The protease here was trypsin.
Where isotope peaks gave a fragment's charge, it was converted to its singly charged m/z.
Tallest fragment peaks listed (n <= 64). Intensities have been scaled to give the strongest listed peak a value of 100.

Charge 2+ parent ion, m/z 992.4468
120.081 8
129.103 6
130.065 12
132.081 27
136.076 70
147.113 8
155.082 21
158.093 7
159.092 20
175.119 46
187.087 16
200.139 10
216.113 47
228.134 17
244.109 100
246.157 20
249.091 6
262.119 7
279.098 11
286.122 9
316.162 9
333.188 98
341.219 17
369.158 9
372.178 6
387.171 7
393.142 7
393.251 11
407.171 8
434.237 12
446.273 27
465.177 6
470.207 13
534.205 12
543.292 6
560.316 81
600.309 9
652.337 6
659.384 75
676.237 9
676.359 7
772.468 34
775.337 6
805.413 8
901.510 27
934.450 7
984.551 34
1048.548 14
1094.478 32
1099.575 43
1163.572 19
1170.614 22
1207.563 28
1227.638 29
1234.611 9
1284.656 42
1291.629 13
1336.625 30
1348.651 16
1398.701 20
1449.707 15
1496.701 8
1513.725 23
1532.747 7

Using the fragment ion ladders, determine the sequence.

From precursor m/z 992.4468 and charge 2+, the neutral mass comes to 1982.879 Da.

y ions, from the C-terminus, starting at water plus a proton (19.018):
y1 175.119: +156.101 = R
y2 246.157: +71.038 = A
y3 333.188: +87.031 = S
y4 446.273: +113.085 = L/I
y5 560.316: +114.043 = N
y6 659.384: +99.068 = V
y7 772.468: +113.084 = L/I
y8 901.510: +129.042 = E
y9 1048.548: +147.038 = M(+15.99)
y10 1163.572: +115.024 = D
y11 1234.611: +71.039 = A
y12 1291.629: +57.018 = G
y13 1348.651: +57.022 = G
Interval from the last y ion to the full peptide (MH+): 635.24 = a gap of unknown composition

The b series goes from the N-terminus, and its starting value is a proton (1.007):
b2 244.109: +243.102 = a mass that would fit D + Q, or E + N, or G + W
b3 407.171: +163.062 = Y

Given the precursor mass, the b ion at 407.171 and the y ion at 1348.651 break bonds that are 229.07 apart: a mass that would fit D + N

What the steps support is <gap 243.102>Y<gap 229.07>GGADM(ox)ELVNLSAR; they leave the rest open. Mass does not tell L from I, so L stands for either.

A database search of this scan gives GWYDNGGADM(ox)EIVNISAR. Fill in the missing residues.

The gap of 243.102 is GW, calculated 243.101.
The gap of 229.07 is DN, calculated 229.070.
Calculated mass 1982.879 Da; observed 1982.879 Da.

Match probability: 99%
Peaks accounted for: 244.109 [b(2)] | 333.188 [y(3)] | 560.316 [y(5)] | 659.384 [y(6)] | 136.076 [immonium Y] | 216.113 [a(2)] | 175.119 [y(1)] | 1099.575 [y(10)-CH4SO] | 1284.656 [y(13)-CH4SO] | 984.551 [y(9)-CH4SO] | 772.468 [y(7)] | 1227.638 [y(12)-CH4SO] | 901.510 [y(8)] | 446.273 [y(4)] | 1513.725 [y(15)-CH4SO] | 1170.614 [y(11)-CH4SO] | 159.092 [immonium W] | 1398.701 [y(14)-CH4SO] | 246.157 [y(2)] | 1163.572 [y(10)] | 228.134 [int. NI] | 1348.651 [y(13)] | 1048.548 [y(9)] | 1291.629 [y(12)] | 279.098 [int. YD] | 200.139 [int. NI-CO] | 1234.611 [y(11)] | 316.162 [y(3)-NH3] | 676.237 [b(6)-NH3] | 407.171 [b(3)] | 158.093 [y(1)-NH3] | 393.142 [int. YDN] | 465.177 [int. WYD] | 543.292 [y(5)-NH3]